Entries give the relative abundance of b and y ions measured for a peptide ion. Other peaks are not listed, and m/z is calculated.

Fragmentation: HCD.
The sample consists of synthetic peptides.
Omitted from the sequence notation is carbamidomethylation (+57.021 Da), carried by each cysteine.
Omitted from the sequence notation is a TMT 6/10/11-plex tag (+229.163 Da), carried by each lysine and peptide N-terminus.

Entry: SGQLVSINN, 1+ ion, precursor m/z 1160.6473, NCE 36
247.104	3	y2
317.202	8	b1
374.224	14	b2
502.282	100	b3
615.366	91	b4
714.435	56	b5
801.467	51	b6
914.551	4	b7
1028.594	5	b8

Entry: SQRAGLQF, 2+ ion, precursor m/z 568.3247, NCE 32
166.086	12	y1
294.145	11	y2
317.202	6	b1
336.703	4	b4 2+
365.214	7	b5 2+
421.756	16	b6 2+
445.261	6	b2
485.785	100	b7 2+
601.362	4	b3
672.399	1	b4
691.389	3	y6
729.421	3	b5
819.447	8	y7
842.505	11	b6
970.563	4	b7

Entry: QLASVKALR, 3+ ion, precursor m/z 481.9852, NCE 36
175.119	97	y1
288.203	4	y2
358.229	38	b1
358.753	4	y4 2+
359.240	11	y3
408.287	3	y5 2+
451.803	8	y6 2+
471.313	29	b2
487.321	17	y7 2+
542.350	18	b3
543.358	93	b6 2+
543.863	86	y8 2+
578.876	100	b7 2+
629.382	24	b4
635.418	73	b8 2+
716.498	5	y4
728.450	9	b5
902.598	10	y6
973.636	12	y7
1085.708	2	b6
1086.720	13	y8